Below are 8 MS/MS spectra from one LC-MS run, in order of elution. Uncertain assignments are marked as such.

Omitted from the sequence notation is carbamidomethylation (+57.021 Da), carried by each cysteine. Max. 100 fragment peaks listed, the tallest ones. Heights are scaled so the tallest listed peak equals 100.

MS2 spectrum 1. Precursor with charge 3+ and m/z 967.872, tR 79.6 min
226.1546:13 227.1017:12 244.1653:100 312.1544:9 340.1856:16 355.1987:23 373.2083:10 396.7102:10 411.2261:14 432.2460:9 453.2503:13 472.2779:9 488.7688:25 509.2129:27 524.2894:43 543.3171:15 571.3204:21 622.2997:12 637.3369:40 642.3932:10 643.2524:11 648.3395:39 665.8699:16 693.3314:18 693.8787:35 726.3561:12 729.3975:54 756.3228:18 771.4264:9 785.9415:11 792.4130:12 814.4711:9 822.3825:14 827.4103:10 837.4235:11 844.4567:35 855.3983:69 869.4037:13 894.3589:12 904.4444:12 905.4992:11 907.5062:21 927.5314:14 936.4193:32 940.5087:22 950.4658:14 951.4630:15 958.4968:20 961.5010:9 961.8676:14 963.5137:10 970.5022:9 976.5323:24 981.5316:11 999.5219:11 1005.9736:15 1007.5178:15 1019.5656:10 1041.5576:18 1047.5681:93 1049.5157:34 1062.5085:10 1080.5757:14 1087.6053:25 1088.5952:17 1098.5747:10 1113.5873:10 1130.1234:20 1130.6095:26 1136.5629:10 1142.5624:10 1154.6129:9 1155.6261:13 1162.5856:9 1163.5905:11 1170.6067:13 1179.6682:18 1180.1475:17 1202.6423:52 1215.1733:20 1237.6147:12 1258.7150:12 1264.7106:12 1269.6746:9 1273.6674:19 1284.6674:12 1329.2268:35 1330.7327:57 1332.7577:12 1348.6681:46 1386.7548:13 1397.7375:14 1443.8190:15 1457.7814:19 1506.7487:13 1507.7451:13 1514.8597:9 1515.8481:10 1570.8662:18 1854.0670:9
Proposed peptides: {"RGQAHLELAAPELAIKDFQAVVAVEPK isolated at M+1": "99%"}
Theoretical neutral mass: 2899.5920 Da
Intensity explained: 52%
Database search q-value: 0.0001
Annotation:
* 244.1653 = y2 +PK
* 373.2083 = y3 +E
* 472.2779 = y4 +V
* 543.3171 = y5 +A
* 642.3932 = y6 +V
* 1087.6053 = y10
* 1202.6423 = y11 +D
* 1330.7327 = y12 +K
* 665.8699 = y12 2+
* 1443.8190 = y13 +I
* 1514.8597 = y14 +A
* 814.4711 = y15 2+ +L
* 1854.0670 = y17 +PE
* 927.5314 = y17 2+
* 792.4130 = b7
* 396.7102 = b7 2+
* 905.4992 = b8 +L
* 453.2503 = b8 2+
* 976.5323 = b9 +A
* 488.7688 = b9 2+
* 1047.5681 = b10 +A
* 524.2894 = b10 2+
* 1273.6674 = b12 +PE
* 637.3369 = b12 2+
* 1386.7548 = b13 +L
* 693.8787 = b13 2+
* 1457.7814 = b14 +A
* 729.3975 = b14 2+
* 1570.8662 = b15 +I
* 785.9415 = b15 2+
* 907.5062 = b17 2+ +KD
* 1080.5757 = b20 2+ +FQA
* 1130.1234 = b21 2+ +V
* 1179.6682 = b22 2+ +V
* 1215.1733 = b23 2+ +A
* 1264.7106 = b24 2+ +V
* 1329.2268 = b25 2+ +E
* 226.1546 = y2-H2O
* 355.1987 = y3-H2O
* 961.8676 = precursor-NH3 3+
* 227.1017 = int(PE)
* 340.1856 = int(PEL)
* 411.2261 = int(APEL)

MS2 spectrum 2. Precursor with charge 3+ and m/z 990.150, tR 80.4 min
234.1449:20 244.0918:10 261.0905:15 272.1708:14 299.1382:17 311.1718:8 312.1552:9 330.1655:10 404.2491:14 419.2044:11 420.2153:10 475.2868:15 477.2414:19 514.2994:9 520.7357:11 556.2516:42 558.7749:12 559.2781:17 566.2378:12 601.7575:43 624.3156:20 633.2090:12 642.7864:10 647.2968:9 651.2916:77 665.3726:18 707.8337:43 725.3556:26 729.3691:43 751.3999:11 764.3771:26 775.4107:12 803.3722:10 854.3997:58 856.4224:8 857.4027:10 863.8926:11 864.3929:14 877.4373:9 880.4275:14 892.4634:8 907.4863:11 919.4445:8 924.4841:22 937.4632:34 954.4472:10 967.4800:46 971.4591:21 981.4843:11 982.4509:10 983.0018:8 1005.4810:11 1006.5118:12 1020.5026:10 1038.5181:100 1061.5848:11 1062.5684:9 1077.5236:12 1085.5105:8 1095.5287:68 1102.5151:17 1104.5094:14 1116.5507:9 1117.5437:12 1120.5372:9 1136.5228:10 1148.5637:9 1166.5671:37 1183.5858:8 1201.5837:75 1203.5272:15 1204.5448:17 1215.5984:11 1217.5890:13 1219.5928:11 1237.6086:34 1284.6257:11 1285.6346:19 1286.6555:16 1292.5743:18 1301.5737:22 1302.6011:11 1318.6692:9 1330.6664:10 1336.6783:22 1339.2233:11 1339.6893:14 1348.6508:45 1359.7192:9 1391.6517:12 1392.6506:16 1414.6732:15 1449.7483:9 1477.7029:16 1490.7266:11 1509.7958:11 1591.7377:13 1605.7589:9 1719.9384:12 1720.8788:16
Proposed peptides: {"AVYRGEVTEGDDVVDFLMNQPNVM[Oxidation]PR isolated at M+1": "90%"}
Theoretical neutral mass: 2966.3902 Da
Intensity explained: 20%
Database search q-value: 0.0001
Annotation:
* 272.1708 = y2 +PR
* 419.2044 = y3 +M[Oxidation]
* 729.3691 = y6 +PNV
* 971.4591 = y8 +NQ
* 1102.5151 = y9 +M
* 1215.5984 = y10 +L
* 1477.7029 = y12 +DF
* 775.4107 = b7
* 1005.4810 = b9 +TE
* 1292.5743 = b12 +GDD
* 1391.6517 = b13 +V
* 1490.7266 = b14 +V
* 1605.7589 = b15 +D
* 803.3722 = b15 2+
* 665.3726 = y6-CH4SO
* 954.4472 = y8-NH3
* 1038.5181 = y9-CH4SO
* 330.1655 = b6-NH3 2+
* 1392.6506 = b13 13C

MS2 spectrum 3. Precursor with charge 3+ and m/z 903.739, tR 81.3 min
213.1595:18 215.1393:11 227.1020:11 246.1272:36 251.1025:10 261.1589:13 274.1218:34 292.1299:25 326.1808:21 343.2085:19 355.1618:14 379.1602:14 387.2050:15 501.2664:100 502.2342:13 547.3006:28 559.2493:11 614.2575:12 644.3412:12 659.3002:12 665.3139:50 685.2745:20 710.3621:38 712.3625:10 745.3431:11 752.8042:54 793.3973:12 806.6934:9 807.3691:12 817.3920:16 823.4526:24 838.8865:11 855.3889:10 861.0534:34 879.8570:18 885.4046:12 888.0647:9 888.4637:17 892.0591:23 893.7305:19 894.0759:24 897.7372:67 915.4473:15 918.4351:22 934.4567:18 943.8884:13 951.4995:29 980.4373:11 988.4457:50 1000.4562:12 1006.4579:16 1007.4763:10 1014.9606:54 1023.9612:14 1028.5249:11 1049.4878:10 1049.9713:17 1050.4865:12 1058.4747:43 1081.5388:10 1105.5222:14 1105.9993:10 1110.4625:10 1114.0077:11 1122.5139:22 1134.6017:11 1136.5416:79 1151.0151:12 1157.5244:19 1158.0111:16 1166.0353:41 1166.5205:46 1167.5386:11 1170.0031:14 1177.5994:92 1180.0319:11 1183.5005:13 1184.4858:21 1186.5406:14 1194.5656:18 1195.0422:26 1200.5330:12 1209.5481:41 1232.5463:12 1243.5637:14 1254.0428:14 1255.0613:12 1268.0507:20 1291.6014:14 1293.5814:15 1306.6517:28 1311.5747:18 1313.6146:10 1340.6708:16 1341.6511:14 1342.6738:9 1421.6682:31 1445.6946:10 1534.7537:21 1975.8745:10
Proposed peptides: unknown

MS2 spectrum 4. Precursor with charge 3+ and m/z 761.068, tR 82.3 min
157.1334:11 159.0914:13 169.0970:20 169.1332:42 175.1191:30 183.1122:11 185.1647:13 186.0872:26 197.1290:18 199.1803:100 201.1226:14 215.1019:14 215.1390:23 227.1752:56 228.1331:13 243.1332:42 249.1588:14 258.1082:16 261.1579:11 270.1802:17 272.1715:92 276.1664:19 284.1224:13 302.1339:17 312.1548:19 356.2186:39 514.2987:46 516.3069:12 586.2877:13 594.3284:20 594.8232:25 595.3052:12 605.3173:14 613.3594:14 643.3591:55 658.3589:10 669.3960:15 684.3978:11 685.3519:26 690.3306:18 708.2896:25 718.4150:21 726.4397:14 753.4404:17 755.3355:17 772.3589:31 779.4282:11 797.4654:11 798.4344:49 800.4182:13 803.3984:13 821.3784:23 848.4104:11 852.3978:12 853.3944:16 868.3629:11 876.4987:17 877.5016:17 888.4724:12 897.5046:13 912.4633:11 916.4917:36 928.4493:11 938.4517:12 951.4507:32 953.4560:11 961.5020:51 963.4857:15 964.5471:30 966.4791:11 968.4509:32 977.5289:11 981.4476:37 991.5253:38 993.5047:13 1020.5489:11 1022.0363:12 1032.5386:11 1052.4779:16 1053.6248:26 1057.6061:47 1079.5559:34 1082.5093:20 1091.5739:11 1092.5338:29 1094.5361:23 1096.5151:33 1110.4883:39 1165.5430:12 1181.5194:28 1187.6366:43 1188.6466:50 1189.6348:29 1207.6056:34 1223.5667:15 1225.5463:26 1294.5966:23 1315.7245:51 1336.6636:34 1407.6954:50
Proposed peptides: {"KDDQVVLYMPVDFNNLQIK isolated at M+2": "85%", "none of these": "15%"}
Theoretical neutral mass: 2278.1668 Da
Intensity explained: 16%
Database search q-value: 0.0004
Annotation:
* 876.4987 = y7
* 991.5253 = y8 +D
* 1187.6366 = y10 +PV
* 594.3284 = y10 2+
* 586.2877 = b5
* 685.3519 = b6 +V
* 798.4344 = b7 +L
* 961.5020 = b8 +Y
* 1092.5338 = b9 +M
* 595.3052 = b10 2+ +P
* 888.4724 = y15-NH3 2+
* 877.5016 = y7 13C
* 1188.6466 = y10 13C

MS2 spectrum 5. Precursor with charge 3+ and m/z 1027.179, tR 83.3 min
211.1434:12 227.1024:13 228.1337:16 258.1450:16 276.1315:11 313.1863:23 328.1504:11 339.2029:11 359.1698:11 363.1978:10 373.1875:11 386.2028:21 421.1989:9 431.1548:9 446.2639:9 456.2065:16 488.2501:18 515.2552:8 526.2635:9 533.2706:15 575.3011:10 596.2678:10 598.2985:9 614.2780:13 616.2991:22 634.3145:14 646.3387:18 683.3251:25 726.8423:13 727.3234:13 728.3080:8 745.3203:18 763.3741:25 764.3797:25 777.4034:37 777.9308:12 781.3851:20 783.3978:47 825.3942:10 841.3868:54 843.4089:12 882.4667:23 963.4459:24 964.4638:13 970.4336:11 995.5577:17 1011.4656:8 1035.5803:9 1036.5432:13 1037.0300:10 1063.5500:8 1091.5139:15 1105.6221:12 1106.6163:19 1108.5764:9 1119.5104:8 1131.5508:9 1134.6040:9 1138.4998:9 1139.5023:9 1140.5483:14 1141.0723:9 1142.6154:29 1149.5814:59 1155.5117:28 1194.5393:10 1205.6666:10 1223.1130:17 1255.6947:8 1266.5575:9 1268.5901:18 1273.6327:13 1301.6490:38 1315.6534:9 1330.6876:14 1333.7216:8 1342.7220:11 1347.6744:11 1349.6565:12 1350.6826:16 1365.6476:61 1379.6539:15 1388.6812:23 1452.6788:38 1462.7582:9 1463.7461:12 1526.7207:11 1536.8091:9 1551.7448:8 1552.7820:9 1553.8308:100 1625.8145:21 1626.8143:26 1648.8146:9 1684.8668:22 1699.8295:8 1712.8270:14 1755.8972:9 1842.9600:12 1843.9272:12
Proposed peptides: {"TGVQFTFPETQSAMPNSLFLVHAEIEGK isolated at M+1": "99%"}
Theoretical neutral mass: 3077.5168 Da
Intensity explained: 38%
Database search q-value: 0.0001
Annotation:
* 446.2639 = y4
* 575.3011 = y5 +E
* 646.3387 = y6 +A
* 783.3978 = y7 +H
* 882.4667 = y8 +V
* 995.5577 = y9 +L
* 1142.6154 = y10 +F
* 1255.6947 = y11 +L
* 1342.7220 = y12 +S
* 1553.8308 = y14 +PN
* 1684.8668 = y15 +M
* 1755.8972 = y16 +A
* 1842.9600 = y17 +S
* 1149.5814 = y21 2+
* 1223.1130 = y22 2+ +F
* 1273.6327 = y23 2+ +T
* 258.1450 = b3 +TGV
* 386.2028 = b4 +Q
* 533.2706 = b5 +F
* 634.3145 = b6 +T
* 781.3851 = b7 +F
* 1536.8091 = y14-NH3
* 1141.0723 = y21-NH3 2+
* 515.2552 = b5-H2O
* 616.2991 = b6-H2O
* 763.3741 = b7-H2O
* 1091.5139 = b10-NH3
* 328.1504 = int(PET)
* 456.2065 = int(PETQ)
* 614.2780 = int(PETQSA)
* 764.3797 = b7-H2O 13C

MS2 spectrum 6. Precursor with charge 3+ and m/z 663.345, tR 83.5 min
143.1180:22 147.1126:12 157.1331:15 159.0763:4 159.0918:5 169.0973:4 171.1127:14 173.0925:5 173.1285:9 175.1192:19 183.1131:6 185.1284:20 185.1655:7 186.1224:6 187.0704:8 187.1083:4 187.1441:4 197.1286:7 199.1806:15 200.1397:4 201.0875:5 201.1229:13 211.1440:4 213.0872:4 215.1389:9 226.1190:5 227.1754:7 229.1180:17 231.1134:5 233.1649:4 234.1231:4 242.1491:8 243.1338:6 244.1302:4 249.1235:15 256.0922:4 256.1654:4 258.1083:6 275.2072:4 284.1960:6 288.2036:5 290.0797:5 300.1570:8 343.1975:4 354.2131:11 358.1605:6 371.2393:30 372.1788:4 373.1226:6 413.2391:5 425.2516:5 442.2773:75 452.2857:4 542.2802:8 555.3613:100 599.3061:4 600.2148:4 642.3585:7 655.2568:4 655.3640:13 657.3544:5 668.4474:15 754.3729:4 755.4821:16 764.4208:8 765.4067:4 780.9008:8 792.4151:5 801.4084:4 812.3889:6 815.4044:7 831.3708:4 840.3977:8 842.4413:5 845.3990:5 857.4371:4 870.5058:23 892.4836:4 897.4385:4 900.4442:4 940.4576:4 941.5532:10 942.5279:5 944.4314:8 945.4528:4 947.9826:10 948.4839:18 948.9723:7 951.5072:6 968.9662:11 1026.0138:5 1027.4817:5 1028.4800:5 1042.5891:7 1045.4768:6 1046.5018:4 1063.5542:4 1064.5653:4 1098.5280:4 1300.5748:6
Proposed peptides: {"LAVEELCETADSLIAPVR isolated at M+2": "99%"}
Theoretical neutral mass: 1985.0139 Da
Intensity explained: 66%
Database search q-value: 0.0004
Annotation:
* 175.1192 = y1 +R
* 371.2393 = y3 +PV
* 186.1224 = y3 2+
* 442.2773 = y4 +A
* 555.3613 = y5 +I
* 668.4474 = y6 +L
* 755.4821 = y7 +S
* 870.5058 = y8 +D
* 941.5532 = y9 +A
* 1042.5891 = y10 +T
* 185.1284 = b2 +LA
* 284.1960 = b3 +V
* 413.2391 = b4 +E
* 542.2802 = b5 +E
* 655.3640 = b6 +L
* 815.4044 = b7 +C
* 944.4314 = b8 +E
* 1045.4768 = b9 +T
* 354.2131 = y3-NH3
* 425.2516 = y4-NH3
* 1027.4817 = b9-H2O
* 1098.5280 = b10-H2O
* 1300.5748 = b12-H2O
* 157.1331 = a2
* 143.1180 = int(AV-CO)
* 159.0763 = int(AD-CO)
* 169.0973 = int(AP)
* 171.1127 = int(AV)
* 173.0925 = int(TA)
* 173.1285 = int(SL-CO)
* 183.1131 = int(SL-H2O)
* 187.0704 = int(AD)
* 197.1286 = int(PV)
* 199.1806 = int(LI-CO)
* 201.1229 = int(SL)
* 215.1389 = int(EL-CO)
* 227.1754 = int(LI)
* 229.1180 = int(VE)
* 243.1338 = int(EL)
* 290.0797 = int(CE)
* 300.1570 = int(AVE)
* 358.1605 = int(VEE)
* 372.1788 = int(EEL)
* 1028.4800 = b9-H2O 13C

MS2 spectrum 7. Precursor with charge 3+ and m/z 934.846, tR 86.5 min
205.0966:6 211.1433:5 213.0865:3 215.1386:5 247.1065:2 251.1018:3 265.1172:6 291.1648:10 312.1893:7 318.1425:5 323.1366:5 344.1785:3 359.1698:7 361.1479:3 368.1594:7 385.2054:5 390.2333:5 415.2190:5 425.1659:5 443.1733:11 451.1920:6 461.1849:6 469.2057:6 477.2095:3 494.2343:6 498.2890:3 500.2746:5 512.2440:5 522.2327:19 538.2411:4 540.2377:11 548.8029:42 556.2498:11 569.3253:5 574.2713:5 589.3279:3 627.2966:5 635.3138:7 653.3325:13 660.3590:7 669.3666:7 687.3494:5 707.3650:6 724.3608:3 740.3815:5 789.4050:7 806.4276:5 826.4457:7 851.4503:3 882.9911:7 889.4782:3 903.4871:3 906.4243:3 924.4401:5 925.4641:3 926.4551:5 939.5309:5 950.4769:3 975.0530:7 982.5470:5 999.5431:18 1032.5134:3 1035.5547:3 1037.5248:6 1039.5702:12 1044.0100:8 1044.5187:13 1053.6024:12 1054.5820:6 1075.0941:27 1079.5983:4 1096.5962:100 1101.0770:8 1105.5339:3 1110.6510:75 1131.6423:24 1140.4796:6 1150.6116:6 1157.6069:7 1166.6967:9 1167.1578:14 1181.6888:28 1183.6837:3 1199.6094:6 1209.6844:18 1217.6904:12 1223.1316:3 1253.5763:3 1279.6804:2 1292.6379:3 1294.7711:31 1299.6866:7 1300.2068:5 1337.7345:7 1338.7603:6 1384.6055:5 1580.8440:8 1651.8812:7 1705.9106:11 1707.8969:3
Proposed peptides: {"GFYTAIAEALLANEKLPPLEAAQVGSK isolated at M+1": "99%"}
Theoretical neutral mass: 2800.5011 Da
Intensity explained: 52%
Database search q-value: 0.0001
Annotation:
* 291.1648 = y3 +GSK
* 390.2333 = y4 +V
* 589.3279 = y6 +AQ
* 660.3590 = y7 +A
* 789.4050 = y8 +E
* 999.5431 = y10 +PL
* 500.2746 = y10 2+
* 1096.5962 = y11 +P
* 548.8029 = y11 2+
* 1209.6844 = y12 +L
* 1580.8440 = y15 +NEK
* 1651.8812 = y16 +A
* 826.4457 = y16 2+
* 882.9911 = y17 2+ +L
* 939.5309 = y18 2+ +L
* 975.0530 = y19 2+ +A
* 1039.5702 = y20 2+ +E
* 1075.0941 = y21 2+ +A
* 1131.6423 = y22 2+ +I
* 1167.1578 = y23 2+ +A
* 1217.6904 = y24 2+ +T
* 205.0966 = b2 +GF
* 368.1594 = b3 +Y
* 469.2057 = b4 +T
* 540.2377 = b5 +A
* 653.3325 = b6 +I
* 724.3608 = b7 +A
* 924.4401 = b9 +EA
* 1037.5248 = b10 +L
* 1150.6116 = b11 +L
* 1705.9106 = b16
* 451.1920 = b4-H2O
* 522.2327 = b5-H2O
* 635.3138 = b6-H2O
* 906.4243 = b9-H2O
* 211.1433 = int(LP)
* 247.1065 = int(YT-H2O)
* 265.1172 = int(YT)
* 385.2054 = int(AIAE)

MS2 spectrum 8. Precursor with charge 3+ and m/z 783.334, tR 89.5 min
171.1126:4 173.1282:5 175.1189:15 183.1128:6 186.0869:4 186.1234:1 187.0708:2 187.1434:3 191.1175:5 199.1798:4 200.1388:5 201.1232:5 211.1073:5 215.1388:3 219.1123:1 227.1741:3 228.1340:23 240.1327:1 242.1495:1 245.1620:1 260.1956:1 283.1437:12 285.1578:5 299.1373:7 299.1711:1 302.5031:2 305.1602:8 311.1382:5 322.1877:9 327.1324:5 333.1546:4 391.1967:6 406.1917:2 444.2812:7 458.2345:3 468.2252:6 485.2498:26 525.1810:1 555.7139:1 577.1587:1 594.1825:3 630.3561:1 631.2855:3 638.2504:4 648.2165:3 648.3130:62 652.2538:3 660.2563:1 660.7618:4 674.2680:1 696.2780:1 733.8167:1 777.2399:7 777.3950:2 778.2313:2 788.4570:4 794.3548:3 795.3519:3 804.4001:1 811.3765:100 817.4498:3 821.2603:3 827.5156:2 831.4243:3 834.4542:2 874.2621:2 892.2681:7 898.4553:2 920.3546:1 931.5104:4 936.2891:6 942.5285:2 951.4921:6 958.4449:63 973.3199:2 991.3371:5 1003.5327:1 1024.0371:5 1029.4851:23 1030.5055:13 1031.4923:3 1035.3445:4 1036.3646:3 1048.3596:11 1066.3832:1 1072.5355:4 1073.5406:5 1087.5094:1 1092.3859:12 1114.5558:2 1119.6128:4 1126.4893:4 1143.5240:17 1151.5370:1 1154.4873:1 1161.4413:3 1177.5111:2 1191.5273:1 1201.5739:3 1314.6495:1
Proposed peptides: {"LNYFTEDVGLNAFYYYFR and an iron(III) ion in place of three protons (+52.911 Da), position not fixed by the fragments": "90%"}
Annotation:
* 175.1189 = y1 +R
* 322.1877 = y2 +F
* 485.2498 = y3 +Y
* 648.3130 = y4 +Y
* 811.3765 = y5 +Y
* 406.1917 = y5 2+
* 958.4449 = y6 +F
* 1029.4851 = y7 +A
* 1143.5240 = y8 +N
* 228.1340 = b2 +LN
* 391.1967 = b3 +Y
* 821.2603 = b6 +FTE[Cation:Fe]
* 936.2891 = b7 +D
* 1092.3859 = b9 +VG
* 305.1602 = y2-NH3
* 468.2252 = y3-NH3
* 631.2855 = y4-NH3
* 794.3548 = y5-NH3
* 1126.4893 = y8-NH3
* 211.1073 = b2-NH3
* 200.1388 = a2
* 171.1126 = int(GL)
* 186.0869 = int(NA)
* 191.1175 = int(AF-CO)
* 219.1123 = int(AF)
* 283.1437 = int(YF-CO)
* 285.1578 = int(GLN)
* 299.1373 = int(YY-CO)
* 299.1711 = int(LNA)
* 311.1382 = int(YF)
* 327.1324 = int(YY)
* 333.1546 = int(NAF)

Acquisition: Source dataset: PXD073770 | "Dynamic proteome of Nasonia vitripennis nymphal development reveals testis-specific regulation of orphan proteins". The biological source of the sample is Nasonia vitripennis. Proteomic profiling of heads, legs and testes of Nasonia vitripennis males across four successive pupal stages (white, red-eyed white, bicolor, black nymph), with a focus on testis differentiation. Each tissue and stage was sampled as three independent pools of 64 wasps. The protein sample was treated with trypsin for digestion. What were the spectra measured on? Q Exactive HF.